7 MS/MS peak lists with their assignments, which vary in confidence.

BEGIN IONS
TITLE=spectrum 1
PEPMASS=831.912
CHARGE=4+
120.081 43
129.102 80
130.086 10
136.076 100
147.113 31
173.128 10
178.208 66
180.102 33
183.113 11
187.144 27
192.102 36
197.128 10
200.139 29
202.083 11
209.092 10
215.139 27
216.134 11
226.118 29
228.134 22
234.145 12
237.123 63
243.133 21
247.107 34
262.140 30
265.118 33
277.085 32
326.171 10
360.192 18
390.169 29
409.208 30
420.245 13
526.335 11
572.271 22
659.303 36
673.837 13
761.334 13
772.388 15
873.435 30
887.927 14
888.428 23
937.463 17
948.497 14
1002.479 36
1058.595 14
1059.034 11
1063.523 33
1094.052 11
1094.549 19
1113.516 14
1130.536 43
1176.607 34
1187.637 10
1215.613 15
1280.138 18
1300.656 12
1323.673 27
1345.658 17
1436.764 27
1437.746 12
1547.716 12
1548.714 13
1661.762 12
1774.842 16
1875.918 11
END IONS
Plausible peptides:
  YTIM(ox)ELEELANKVLNSDSKQETLSYFDK - 99%
Observed mass: 3323.619 Da
Ions assigned: 147.113 y1+, 262.140 y2+, 409.208 y3+, 572.271 y4+, 659.303 y5+, 772.388 y6+, 873.435 y7+, 1002.479 y8+, 1130.536 y9+, 1345.658 y11+, 1547.716 y13+, 1661.762 y14+, 1774.842 y15+, 887.927 y15++, 937.463 y16++, 1094.052 y19++, 265.118 b2+, 129.102 y1-H2O+, 130.086 y1-NH3+, 1113.516 y9-NH3+, 247.107 b2-H2O+, 360.192 b3-H2O+, 237.123 a2+, 187.144 int(TI-CO), 197.128 int(TI-H2O), 200.139 int(LN-CO), 202.083 int(NS), 215.139 int(TI), 216.134 int(SK), 228.134 int(LN), 243.133 int(EL), 277.085 int(M(ox)E), 390.169 int(IM(ox)E), 120.081 immonium F, 136.076 immonium Y, 888.428 y15++ M+1, 1094.549 y19++ M+1, 1548.714 y13+ M+1

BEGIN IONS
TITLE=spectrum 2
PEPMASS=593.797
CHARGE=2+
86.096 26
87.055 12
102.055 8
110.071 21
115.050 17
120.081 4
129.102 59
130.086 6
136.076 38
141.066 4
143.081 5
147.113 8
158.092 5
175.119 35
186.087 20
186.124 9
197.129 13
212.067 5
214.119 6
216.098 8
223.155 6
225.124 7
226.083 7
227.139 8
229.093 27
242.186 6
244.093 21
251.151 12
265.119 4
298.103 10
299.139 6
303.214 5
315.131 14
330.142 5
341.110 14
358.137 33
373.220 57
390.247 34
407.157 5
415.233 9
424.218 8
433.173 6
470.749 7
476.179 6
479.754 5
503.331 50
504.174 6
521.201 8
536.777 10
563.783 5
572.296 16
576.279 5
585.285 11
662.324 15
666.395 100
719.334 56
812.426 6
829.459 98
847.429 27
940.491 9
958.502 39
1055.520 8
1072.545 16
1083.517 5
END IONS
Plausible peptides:
  (ac)-ANEYYLSKR as its M+1 isotope - 65%
  (ac)-AN(deam)EYYLSKR - 25%
Observed mass: 1185.579 Da (M+1 peak)
Ions assigned (best match): 175.119 y1+, 303.214 y2+, 390.247 y3+, 503.331 y4+, 666.395 y5+, 829.459 y6+, 415.233 y6++, 958.502 y7+, 479.754 y7++, 1072.545 y8+, 536.777 y8++, 158.092 y1-NH3+, 373.220 y3-NH3+, 812.426 y6-NH3+, 940.491 y7-H2O+, 470.749 y7-H2O++, 1055.520 y8-NH3+, 216.098 int(NE-CO), 226.083 int(NE-H2O), 244.093 int(NE), 407.157 int(NEY), 86.096 immonium L/I, 87.055 immonium N, 102.055 immonium E, 136.076 immonium Y

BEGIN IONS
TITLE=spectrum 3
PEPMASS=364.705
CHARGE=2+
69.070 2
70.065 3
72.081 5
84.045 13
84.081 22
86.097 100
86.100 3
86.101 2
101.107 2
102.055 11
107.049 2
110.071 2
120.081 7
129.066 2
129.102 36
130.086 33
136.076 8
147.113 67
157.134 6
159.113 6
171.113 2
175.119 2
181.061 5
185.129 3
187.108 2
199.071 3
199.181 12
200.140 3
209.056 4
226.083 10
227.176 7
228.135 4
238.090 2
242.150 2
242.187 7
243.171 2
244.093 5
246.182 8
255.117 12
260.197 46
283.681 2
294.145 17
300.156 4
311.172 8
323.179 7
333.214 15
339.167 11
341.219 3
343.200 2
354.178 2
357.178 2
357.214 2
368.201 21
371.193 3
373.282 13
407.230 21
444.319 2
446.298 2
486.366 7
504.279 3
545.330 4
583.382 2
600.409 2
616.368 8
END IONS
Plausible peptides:
  (pyro)-EAN(deam)GIIK as its M+1 isotope - 99%
Observed mass: 727.395 Da (M+1 peak)
Ions assigned: 147.113 y1+, 260.197 y2+, 373.282 y3+, 545.330 y5+, 616.368 y6+, 129.102 y1-H2O+, 130.086 y1-NH3+, 242.187 y2-H2O+, 243.171 y2-NH3+, 84.045 a1+, 171.113 int(GI), 199.181 int(II-CO), 227.176 int(II), 244.093 int(AN(deam)G), 357.178 int(AN(deam)GI), 84.081 immonium K-NH3, 86.097 immonium L/I, 101.107 immonium K, 102.055 immonium E

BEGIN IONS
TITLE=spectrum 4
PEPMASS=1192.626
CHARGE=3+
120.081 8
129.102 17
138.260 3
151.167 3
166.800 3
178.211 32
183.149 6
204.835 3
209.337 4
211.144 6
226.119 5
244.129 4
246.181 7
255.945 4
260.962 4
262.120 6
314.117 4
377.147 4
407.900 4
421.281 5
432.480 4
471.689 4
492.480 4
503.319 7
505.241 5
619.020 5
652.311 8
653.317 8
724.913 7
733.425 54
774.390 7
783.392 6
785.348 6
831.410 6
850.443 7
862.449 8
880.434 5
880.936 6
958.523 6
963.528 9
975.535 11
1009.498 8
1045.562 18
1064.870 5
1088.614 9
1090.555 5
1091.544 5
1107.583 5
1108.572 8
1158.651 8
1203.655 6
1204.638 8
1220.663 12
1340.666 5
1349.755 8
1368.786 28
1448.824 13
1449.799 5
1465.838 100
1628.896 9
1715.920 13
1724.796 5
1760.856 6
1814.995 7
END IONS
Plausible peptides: no confident match
Observed mass: 3574.856 Da

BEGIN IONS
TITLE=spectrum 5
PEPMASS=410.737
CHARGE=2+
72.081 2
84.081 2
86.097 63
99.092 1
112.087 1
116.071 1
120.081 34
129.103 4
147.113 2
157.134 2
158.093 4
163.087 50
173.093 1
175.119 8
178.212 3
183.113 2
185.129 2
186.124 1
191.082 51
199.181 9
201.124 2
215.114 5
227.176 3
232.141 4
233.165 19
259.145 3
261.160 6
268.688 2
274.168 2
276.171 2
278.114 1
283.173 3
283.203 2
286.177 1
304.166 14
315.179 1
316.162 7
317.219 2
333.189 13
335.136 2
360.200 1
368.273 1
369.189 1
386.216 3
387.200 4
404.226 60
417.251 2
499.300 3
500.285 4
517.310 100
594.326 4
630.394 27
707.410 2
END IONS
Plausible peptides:
  (ac)-FIIATGR as its M+1 isotope - 90%
Observed mass: 819.459 Da (M+1 peak)
Ions assigned: 175.119 y1+, 232.141 y2+, 333.189 y3+, 404.226 y4+, 517.310 y5+, 630.394 y6+, 158.093 y1-NH3+, 215.114 y2-NH3+, 315.179 y3-H2O+, 316.162 y3-NH3+, 386.216 y4-H2O+, 387.200 y4-NH3+, 499.300 y5-H2O+, 500.285 y5-NH3+, 157.134 int(IA-CO), 173.093 int(AT), 185.129 int(IA), 199.181 int(II-CO), 227.176 int(II), 286.177 int(IAT), 86.097 immonium L/I, 112.087 immonium R-NH3, 120.081 immonium F

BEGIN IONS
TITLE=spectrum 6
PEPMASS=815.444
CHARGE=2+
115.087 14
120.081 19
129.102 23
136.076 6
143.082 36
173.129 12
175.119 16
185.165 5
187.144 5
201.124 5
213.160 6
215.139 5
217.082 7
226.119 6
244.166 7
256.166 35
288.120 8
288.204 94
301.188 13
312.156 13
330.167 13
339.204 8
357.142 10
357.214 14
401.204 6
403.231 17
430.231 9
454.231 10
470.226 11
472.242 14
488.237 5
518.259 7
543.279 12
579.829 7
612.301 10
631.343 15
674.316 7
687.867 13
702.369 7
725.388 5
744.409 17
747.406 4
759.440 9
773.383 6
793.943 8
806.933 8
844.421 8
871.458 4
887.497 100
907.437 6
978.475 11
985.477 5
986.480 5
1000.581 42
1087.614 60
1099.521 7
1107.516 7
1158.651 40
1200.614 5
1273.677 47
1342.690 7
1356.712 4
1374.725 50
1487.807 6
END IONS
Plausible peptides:
  (ac)-VLTDASIAGKIDDLR as its M+1 isotope - 99%
Observed mass: 1628.873 Da (M+1 peak)
Ions assigned: 175.119 y1+, 288.204 y2+, 403.231 y3+, 518.259 y4+, 631.343 y5+, 759.440 y6+, 887.497 y8+, 1000.581 y9+, 1087.614 y10+, 1158.651 y11+, 579.829 y11++, 1273.677 y12+, 1374.725 y13+, 687.867 y13++, 1487.807 y14+, 744.409 y14++, 1356.712 y13-H2O+, 173.129 int(SI-CO), 187.144 int(LT-CO), 201.124 int(SI), 215.139 int(LT), 217.082 int(TD), 288.120 int(TDA), 312.156 int(LTD-H2O), 330.167 int(LTD), 357.214 int(KID), 401.204 int(LTDA), 472.242 int(KIDD)

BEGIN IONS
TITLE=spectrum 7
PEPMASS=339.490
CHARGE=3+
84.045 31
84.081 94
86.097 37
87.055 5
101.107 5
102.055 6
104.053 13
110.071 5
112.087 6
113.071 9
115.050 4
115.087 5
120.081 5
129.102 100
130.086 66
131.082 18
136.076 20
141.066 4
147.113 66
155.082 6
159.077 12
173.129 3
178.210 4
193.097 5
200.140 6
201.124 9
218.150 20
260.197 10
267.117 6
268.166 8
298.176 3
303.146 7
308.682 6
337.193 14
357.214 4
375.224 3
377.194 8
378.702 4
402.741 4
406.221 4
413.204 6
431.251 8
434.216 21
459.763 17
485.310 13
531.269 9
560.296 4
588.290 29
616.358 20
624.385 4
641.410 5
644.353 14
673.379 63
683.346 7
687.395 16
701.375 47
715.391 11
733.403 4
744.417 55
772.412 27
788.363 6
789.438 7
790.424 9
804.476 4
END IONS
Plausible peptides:
  KRIAM(ox)GS(ph)GT - 60%
  KRIAM(ox)GSGT(ph) - 30%
Observed mass: 1015.448 Da
Ions assigned (best match): 616.358 b5+, 308.682 b5++, 673.379 b6+, 337.193 b6++, 102.055 y1-H2O+, 159.077 y2-H2O+, 101.107 a1+, 84.081 immonium K-NH3, 86.097 immonium L/I, 104.053 immonium M, 112.087 immonium R-NH3

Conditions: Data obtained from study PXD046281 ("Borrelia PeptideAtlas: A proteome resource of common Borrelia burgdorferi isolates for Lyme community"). Taxon: Borreliella burgdorferi. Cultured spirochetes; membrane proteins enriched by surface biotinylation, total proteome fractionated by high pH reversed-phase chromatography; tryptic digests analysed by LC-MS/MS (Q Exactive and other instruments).